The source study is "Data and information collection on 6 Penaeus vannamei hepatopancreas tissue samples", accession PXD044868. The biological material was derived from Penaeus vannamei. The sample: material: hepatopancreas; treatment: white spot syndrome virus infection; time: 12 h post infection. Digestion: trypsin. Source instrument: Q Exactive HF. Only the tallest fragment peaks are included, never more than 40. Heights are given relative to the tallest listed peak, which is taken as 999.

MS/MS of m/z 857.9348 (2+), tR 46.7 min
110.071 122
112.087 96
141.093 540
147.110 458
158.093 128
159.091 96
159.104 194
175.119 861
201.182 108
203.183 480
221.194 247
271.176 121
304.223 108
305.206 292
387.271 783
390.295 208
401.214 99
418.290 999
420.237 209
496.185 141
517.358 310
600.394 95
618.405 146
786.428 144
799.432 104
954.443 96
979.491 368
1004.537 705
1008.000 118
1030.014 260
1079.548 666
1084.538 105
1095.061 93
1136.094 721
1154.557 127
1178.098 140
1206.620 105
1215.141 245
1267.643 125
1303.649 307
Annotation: y1 +R 175.119 | y3 +PE 401.214 | y7 799.432 | b1 +[iTRAQ8plex]-D 420.237 | y1-NH3 158.093 | imm R-NH3 112.087
Matches: {"[iTRAQ8plex]-DFFSDEGLVPER": "90%"}
PTMs: an iTRAQ 8-plex tag on the N-terminus
Formula: C70[13C]7H115N18[15N]O25
Mass error: +2.0 ppm
Explained intensity: 13%
Bond coverage: 4 of 11
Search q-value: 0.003
Protein match: RRM domain-containing protein (C7M84_004513, A0A3R7MHS3)
Location: 1028-1039
Observed mass: 1713.855 Da